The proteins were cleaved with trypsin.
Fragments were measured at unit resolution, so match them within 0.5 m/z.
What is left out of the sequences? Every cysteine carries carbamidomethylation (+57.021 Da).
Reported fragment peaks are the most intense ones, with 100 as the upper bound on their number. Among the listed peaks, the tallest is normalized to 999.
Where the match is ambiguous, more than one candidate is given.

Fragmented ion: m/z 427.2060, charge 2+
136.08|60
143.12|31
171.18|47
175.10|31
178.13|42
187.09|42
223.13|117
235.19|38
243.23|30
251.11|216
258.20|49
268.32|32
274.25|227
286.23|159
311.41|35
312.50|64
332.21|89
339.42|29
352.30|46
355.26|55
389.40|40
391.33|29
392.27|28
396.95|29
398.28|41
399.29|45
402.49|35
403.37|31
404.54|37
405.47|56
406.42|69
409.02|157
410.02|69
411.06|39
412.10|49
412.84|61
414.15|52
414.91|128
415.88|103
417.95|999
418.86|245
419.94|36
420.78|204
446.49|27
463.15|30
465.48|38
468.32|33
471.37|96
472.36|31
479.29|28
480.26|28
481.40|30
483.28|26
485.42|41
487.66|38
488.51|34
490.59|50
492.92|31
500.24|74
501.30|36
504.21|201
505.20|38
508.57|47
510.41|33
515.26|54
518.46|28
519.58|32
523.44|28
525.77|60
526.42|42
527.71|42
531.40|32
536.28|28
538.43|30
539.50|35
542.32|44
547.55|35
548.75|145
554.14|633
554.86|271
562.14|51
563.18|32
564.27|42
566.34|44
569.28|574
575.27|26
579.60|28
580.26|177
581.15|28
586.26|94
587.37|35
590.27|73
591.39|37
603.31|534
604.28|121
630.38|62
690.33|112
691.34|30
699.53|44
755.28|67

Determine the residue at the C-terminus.
Arginine, symbol R.

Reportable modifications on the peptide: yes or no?
No, none to report.

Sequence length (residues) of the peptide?
Length: 7 residues.

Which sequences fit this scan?
1. YSVDDVR	secure, 99%

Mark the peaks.
175.10 is y1, 223.13 is a2, 251.11 is b2, 274.25 is y2, 332.21 is b3-18, 417.95 is p-18^2+, 504.21 is y4, 505.20 is y4 13C, 580.26 is b5, 581.15 is b5 13C, 586.26 is y5-17, 587.37 is y5-17 13C, 603.31 is y5, 604.28 is y5 13C, 690.33 is y6, 691.34 is y6 13C

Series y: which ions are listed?
y1, y2, y4, y5 and y6.

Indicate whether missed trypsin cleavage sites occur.
No, none.

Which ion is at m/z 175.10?
The annotation at m/z 175.10 is y1, which stands for the last residue (R), charge 1+.